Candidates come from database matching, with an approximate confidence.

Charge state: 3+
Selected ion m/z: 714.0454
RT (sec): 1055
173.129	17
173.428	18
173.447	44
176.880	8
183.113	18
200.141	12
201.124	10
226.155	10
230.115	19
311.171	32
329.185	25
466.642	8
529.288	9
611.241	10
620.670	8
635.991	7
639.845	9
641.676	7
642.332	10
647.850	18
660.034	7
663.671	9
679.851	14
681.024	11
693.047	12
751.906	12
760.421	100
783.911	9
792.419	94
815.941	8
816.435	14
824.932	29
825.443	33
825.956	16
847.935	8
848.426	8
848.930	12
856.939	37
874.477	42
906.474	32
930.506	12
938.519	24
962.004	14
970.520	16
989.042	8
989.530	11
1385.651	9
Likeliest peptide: VTQVEPKPRPVQETQM[Oxidation]TR
Chance of being right: 90%
Could also be: none in contention
Formula: C90H154N28O30S | Mass error: +1.7 ppm | Cleavages seen: 6 of 17 | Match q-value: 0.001 | Neutral mass: 2139.114 Da | Residues whose order the peaks leave open: P6-K7, P8-R18
Fragment ions: 679.851 (y_11^2), 792.419 (y_13^2), 856.939 (y_14^2), 906.474 (y_15^2), 970.520 (y_16^2), 681.024 (y_17^3), 201.124 (b_2), 329.185 (b_3), 647.850 (y_11-CH4SO^2), 760.421 (y_13-CH4SO^2), 783.911 (y_13-NH3^2), 847.935 (y_14-H2O^2), 848.426 (y_14-NH3^2), 874.477 (y_15-CH4SO^2), 962.004 (y_16-NH3^2), 183.113 (b_2-H2O), 311.171 (b_3-H2O), 173.129 (a_2), 848.930 (y_14-NH3^2 M+1)

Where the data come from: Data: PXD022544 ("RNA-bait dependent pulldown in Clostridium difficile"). The sample is from Clostridioides difficile 630. Bait RNAs coupled to adaptor-biotin streptavidin Dynabeads M-270; lysate applied, washed, eluted with LDS sample buffer; LC-MS/MS on Orbitrap Fusion. The sample: strain: 630; material: cell lysate; extract: RNA-bait pull-down eluate (streptavidin beads). Enzyme used for proteolysis: trypsin. MS/MS on Orbitrap Fusion, fragmentation by HCD.